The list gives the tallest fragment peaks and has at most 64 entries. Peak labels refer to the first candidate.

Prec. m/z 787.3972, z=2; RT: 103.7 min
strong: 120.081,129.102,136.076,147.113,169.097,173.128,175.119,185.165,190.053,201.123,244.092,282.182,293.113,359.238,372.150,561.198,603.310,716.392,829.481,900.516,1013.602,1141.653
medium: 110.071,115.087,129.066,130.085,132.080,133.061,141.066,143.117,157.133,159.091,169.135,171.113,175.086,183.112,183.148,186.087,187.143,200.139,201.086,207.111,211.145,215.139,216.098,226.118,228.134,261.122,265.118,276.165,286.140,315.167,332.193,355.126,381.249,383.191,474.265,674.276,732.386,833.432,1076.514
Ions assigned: y1 +R 175.12, y3 +AL 359.24, y4 +D 474.27, y5 +E 603.31, y6 +I 716.39, y7 +L 829.48, y8 +A 900.52, y9 +L 1013.60, y10 +Q 1141.65, b1 +[Acetyl]-M[Oxidation] 190.05, b4 +DQQ 561.20, b5 +L 674.28, internal DQQ 372.15
Peptide call: [Acetyl]-M[Oxidation]DQQLALIEDALR
How sure: very high, 99%
PTMs: acetylation on the N-terminus and oxidation on M1; Formula: C66H112N18O24S; Monoisotopic mass: 1572.7818 Da; Bonds covered: 10 of 12; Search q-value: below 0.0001; Organism: Phaeocystis antarctica; Precursor neutral mass: 1572.780 Da

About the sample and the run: The biological source of the sample is Phaeocystis antarctica. The protein sample was treated with trypsin for digestion. Instrument = Q Exactive.